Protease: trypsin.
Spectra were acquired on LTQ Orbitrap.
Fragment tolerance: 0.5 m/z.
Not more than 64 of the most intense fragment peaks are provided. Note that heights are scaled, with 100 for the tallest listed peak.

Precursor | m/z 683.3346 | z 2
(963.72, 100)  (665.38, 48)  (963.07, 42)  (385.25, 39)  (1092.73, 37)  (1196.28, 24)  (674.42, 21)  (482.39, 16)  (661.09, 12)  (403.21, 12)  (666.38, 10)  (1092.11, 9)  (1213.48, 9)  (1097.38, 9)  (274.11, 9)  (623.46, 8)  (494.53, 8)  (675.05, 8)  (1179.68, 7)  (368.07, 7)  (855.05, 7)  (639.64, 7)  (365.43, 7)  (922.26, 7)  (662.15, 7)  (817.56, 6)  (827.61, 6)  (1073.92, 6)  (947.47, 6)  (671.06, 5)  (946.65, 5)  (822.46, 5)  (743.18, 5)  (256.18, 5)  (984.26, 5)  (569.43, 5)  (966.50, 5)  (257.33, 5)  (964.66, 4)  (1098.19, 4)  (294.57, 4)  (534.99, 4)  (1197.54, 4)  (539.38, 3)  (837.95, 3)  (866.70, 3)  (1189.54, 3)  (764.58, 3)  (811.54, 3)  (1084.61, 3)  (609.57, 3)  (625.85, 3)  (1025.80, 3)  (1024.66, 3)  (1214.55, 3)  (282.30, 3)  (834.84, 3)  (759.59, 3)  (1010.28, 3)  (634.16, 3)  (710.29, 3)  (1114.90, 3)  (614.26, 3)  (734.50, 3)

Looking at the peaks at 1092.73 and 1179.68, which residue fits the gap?
Taking the difference yields 86.95, in agreement with serine (S), residue mass 87.03.

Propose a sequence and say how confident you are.
WSEPNEEELVK[Label:13C(6)]
Match confidence: very high, 99%

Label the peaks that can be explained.
* 256.18 = b2-18
* 274.11 = b2
* 365.43 = y3
* 385.25 = b3-18
* 403.21 = b3
* 482.39 = b4-18 or y8(2+)
* 494.53 = y4
* 614.26 = b5
* 623.46 = y5
* 674.42 = precursor-18(2+)
* 734.50 = y6-18
* 946.65 = y8-17
* 963.72 = y8
* 964.66 = y8 M+1
* 1092.73 = y9
* 1097.38 = b9-17
* 1098.19 = b9-17 M+1
* 1179.68 = y10
* 1213.48 = b10
* 1214.55 = b10 M+1

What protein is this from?
Flap endonuclease 1 (Fen1, P39749), residues 296 to 306.